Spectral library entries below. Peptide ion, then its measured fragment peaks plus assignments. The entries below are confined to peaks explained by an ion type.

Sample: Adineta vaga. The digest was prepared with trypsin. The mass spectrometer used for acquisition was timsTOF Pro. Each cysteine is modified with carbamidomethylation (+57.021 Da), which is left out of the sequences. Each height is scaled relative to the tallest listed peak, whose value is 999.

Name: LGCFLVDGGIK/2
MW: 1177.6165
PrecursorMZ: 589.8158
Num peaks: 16
280.110 55 int. CF-CO
303.152 54 a3+
308.106 66 int. CF
317.223 57 y3+
331.144 220 b3+
374.239 93 y4+
421.191 92 int. CFL
478.214 124 b4+
489.270 302 y5+
581.297 54 precursor-NH3++
683.409 126 y7-H2O+
701.421 999 y7+
848.486 992 y8+
919.443 89 b9+
1008.516 351 y9+
1065.540 515 y10+
Est. probability: 99%

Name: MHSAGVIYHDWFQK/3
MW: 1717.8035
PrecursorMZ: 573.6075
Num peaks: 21
269.108 537 b2+
439.173 370 int. HDW
449.182 224 int. DWF
484.197 260 b5+
529.241 251 int. IYHD
529.929 357 y13+++
547.243 220 b10-H2O++
556.261 204 b10++
583.265 576 b6+
586.241 463 int. HDWF
608.320 775 y4+
640.297 311 b11-H2O++
646.822 225 y10++
682.341 227 y11++
696.346 488 b7+
706.319 226 y5-NH3+
723.345 869 y5+
843.384 254 y6-NH3+
860.410 999 y6+
1136.544 582 y8+
1450.716 714 y12+
Est. probability: 99%

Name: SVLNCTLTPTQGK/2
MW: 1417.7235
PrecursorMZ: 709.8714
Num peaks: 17
332.196 107 y3+
512.282 75 y5-H2O+
530.293 999 y5+
551.269 95 y10-H2O++
574.264 157 b5+
631.342 635 y6+
744.425 618 y7+
788.398 95 b7+
827.456 217 y8-H2O+
845.476 438 y8+
987.493 111 y9-H2O+
1005.501 532 y9+
1102.512 76 y10-NH3+
1119.545 506 y10+
1215.606 173 b11+
1232.632 420 y11+
1418.729 287 precursor+
Est. probability: 99%